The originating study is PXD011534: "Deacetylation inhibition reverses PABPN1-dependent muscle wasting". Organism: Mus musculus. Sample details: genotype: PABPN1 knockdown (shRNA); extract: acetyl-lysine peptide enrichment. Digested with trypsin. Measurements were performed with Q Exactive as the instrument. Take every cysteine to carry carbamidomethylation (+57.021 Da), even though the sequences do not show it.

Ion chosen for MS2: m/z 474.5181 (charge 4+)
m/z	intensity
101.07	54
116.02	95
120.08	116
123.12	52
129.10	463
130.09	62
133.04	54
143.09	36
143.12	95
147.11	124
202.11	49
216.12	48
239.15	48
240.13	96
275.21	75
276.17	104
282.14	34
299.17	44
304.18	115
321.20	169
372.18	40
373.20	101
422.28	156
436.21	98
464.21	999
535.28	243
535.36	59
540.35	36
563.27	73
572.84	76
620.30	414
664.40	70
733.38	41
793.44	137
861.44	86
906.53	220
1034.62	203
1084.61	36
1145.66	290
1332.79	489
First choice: RFCVGLQKIEEIFKK
Match confidence: secure
Modifications: only the fixed ones
Chemical formula: C87H143N23O22S
Theoretical neutral mass: 1894.0499 Da
Intensity explained: 86%
Protein match: Creatine kinase M-type (Ckm, P07310)
Species: Mus musculus
Neutral mass: 1894.043 Da
Stretches of unproven order: R1-F2
Fragment annotation:
101.07	54	Q immonium
116.02	95	?
120.08	116	F immonium
123.12	52	?
129.10	463	y1-H2O
130.09	62	y1-NH3
133.04	54	C(cam) immonium
143.09	36	?
143.12	95	?
147.11	124	y1
202.11	49	?
216.12	48	?
239.15	48	?
240.13	96	?
275.21	75	y2
276.17	104	internal-FK
282.14	34	b4^2
299.17	44	internal-GLQ
304.18	115	b2
321.20	169	?
372.18	40	internal-IEE
373.20	101	?
422.28	156	y3
436.21	98	a3
464.21	999	b3
535.28	243	a4
535.36	59	y4
540.35	36	?
563.27	73	b4
572.84	76	y9-H2O^2
620.30	414	b5
664.40	70	y5
733.38	41	b6
793.44	137	y6
861.44	86	b7
906.53	220	y7
1034.62	203	y8
1084.61	36	b9-H2O
1145.66	290	y9-NH3
1332.79	489	y11